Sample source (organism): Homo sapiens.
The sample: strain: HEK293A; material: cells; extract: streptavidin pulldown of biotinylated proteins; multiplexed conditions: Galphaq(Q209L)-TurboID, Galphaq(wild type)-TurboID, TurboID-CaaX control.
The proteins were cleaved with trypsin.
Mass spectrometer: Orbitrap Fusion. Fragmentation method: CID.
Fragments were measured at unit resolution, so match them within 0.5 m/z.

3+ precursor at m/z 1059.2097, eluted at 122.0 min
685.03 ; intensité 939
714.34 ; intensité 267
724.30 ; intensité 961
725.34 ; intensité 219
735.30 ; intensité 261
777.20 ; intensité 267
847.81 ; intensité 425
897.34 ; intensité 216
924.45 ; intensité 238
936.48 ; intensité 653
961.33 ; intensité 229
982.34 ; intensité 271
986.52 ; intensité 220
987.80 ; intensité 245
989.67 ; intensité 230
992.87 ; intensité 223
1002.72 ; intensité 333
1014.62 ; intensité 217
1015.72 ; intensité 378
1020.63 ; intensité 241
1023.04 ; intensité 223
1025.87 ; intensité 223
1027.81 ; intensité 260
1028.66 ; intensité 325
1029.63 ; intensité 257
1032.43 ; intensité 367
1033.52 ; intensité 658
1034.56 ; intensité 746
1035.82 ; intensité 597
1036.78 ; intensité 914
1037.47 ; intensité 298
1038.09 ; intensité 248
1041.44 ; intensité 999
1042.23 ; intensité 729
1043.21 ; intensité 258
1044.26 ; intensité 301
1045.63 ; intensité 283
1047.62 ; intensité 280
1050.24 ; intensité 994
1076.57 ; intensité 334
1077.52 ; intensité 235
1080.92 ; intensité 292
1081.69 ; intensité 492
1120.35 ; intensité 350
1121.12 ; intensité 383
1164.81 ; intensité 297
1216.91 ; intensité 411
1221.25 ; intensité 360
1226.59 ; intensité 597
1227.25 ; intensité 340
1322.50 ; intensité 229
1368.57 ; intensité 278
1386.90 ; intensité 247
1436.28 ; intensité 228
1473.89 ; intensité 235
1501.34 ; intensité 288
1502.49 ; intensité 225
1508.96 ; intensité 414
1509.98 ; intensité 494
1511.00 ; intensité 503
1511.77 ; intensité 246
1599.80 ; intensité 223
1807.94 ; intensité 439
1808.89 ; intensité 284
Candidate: [+304.2071]-VESDLLDQEEMVDK[+304.2071]PDIGSYER (0.99)
Chemical formula: C124[13C]14H221N29[15N]4O49S
Precursor error: +5.8 ppm
Cleavages seen: 10 of 21
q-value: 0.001
Precursor neutral mass: 3174.607 Da
Order not fixed by the main ion series: S3-D4, L6-D7, E9-D13, P15-D16, I17-E21
Marked peaks:
724.30,y(6)
936.48,y(8) +PD
1368.57,y(9) +K[+304.2071]
685.03,y(9)++
986.52,y(14)++
1164.81,y(17)++ +LDQ
1221.25,y(18)++ +L
1322.50,y(20)++ +SD
1386.90,y(21)++ +E
735.30,b(4)
1076.57,b(7) +LLD
1807.94,b(13)
1120.35,b(14)++ +K[+304.2071]
1226.59,b(16)++ +PD
1501.34,b(21)++
725.34,y(6) isotope
1077.52,b(7) isotope
1808.89,b(13) isotope